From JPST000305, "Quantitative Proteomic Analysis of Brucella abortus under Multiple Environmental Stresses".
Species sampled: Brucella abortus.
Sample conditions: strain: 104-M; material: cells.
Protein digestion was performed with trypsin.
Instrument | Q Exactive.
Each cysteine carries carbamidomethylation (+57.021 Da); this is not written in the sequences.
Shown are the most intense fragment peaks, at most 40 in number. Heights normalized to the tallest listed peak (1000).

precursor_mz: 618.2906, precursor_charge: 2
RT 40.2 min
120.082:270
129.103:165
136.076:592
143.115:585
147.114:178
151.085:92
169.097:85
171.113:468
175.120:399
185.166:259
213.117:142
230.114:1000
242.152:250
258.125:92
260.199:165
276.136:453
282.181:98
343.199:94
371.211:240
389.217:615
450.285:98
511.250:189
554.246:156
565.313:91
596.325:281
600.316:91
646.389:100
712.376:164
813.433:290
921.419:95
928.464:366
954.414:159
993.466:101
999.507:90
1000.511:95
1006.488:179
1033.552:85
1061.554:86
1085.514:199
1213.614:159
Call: SGYDTFDFKR
Confidence in the match: 99%
PTMs: none | Chemical formula: C56H78N14O18 | Calculated monoisotopic mass: 1234.5619 Da | Precursor mass error: +3.9 ppm | Matched intensity: 24% | Cleavages seen: 6 of 9 | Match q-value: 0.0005 | Source protein: Isoleucine--tRNA ligase (ileS, P0C123)
Peaks accounted for: 120.082 imm(F), 136.076 imm(Y), 175.120 y1, 450.285 y3, 565.313 y4, 712.376 y5, 813.433 y6, 928.464 y7